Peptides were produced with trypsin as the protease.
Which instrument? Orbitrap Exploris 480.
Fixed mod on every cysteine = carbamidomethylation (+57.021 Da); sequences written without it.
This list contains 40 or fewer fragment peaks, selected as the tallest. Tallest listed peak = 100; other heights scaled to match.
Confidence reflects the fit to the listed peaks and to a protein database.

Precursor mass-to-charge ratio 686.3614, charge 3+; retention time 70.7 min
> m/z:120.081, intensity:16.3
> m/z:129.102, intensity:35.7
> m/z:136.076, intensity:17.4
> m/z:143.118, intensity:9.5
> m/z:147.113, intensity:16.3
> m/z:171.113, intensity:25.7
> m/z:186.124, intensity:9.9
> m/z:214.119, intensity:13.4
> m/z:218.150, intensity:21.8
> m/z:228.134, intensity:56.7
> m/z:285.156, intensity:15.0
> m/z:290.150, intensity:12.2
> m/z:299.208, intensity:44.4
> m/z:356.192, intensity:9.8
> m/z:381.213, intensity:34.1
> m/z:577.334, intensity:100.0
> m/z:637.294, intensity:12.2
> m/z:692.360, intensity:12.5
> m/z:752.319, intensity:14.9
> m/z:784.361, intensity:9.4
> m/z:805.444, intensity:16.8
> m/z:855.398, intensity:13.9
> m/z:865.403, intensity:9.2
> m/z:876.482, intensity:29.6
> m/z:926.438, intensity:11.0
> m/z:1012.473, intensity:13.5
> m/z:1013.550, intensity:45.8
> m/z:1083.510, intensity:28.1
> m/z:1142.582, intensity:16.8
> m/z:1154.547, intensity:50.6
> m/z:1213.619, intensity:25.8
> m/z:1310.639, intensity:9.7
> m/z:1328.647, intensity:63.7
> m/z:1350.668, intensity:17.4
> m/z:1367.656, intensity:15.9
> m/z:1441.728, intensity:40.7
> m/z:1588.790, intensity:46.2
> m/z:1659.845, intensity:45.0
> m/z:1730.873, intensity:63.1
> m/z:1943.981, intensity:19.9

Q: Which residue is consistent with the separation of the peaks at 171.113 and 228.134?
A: They sit 57.021 apart, and that matches glycine (G) (residue mass 57.021).

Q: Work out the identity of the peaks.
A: 147.113 is y1 +K | 218.150 is y2 +A | 381.213 is y3 +Y | 577.334 is y5 +PV | 692.360 is y6 +D | 805.444 is y7 +L | 876.482 is y8 +A | 1142.582 is y10 +EH | 1213.619 is y11 +A | 1328.647 is y12 +D | 1441.728 is y13 +I | 1588.790 is y14 +F | 1659.845 is y15 +A | 1730.873 is y16 +A | 1943.981 is y19 +GGV | 171.113 is b2 +LG | 228.134 is b3 +G | 129.102 is y1-H2O | 1310.639 is y12-H2O | 143.118 is a2 | 214.119 is int. GGV | 285.156 is int. GGVA | 290.150 is int. AAF | 120.081 is imm F | 136.076 is imm Y

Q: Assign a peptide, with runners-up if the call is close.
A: LGGVAAFIDAEHALDPVYAK
Confidence: 99%
Alternative assignments: none in contention